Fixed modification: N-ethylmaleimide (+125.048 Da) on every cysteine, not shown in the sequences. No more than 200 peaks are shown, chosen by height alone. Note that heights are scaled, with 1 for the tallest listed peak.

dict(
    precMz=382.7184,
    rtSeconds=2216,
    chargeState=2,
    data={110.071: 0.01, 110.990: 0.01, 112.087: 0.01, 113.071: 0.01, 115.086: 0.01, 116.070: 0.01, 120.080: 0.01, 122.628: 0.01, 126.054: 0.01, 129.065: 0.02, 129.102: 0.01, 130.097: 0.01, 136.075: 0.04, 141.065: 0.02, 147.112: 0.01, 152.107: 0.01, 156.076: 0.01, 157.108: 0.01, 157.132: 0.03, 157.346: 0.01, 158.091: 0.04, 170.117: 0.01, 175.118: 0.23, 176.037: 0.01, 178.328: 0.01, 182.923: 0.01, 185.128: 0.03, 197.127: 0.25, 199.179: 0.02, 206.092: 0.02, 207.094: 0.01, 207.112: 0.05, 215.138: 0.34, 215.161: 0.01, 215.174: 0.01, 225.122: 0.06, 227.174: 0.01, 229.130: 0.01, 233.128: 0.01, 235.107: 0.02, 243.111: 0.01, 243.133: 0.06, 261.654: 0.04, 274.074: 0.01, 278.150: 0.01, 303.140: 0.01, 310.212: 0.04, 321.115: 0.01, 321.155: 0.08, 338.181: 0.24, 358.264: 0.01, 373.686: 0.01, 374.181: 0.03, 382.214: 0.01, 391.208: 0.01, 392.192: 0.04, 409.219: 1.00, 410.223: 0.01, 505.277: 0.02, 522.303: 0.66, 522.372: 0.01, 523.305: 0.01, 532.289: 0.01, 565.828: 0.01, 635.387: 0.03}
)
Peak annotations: 110.071: immonium H; 116.070: y1; 197.127: y2-H2O; 215.138: y2; 225.122: b2-H2O; 243.133: b2; 261.654: y5²⁺; 391.208: y4-H2O; 409.219: y4; 410.223: y4 iso1; 522.303: y5; 523.305: y5 iso1; 532.289: b5-H2O
Suggested sequence: IELHGVP
Certainty: fair, 75%
Neutral mass: 763.422 Da

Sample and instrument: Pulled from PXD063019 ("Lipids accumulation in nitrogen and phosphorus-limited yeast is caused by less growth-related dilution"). Species listed for the study: Yarrowia lipolytica and Rhodotorula toruloides. Sample conditions: strain: IFO0880; material: cells; method: label-free data-dependent acquisition, Orbitrap Fusion Lumos. Protein digestion was performed with trypsin. Peptides were fragmented with HCD.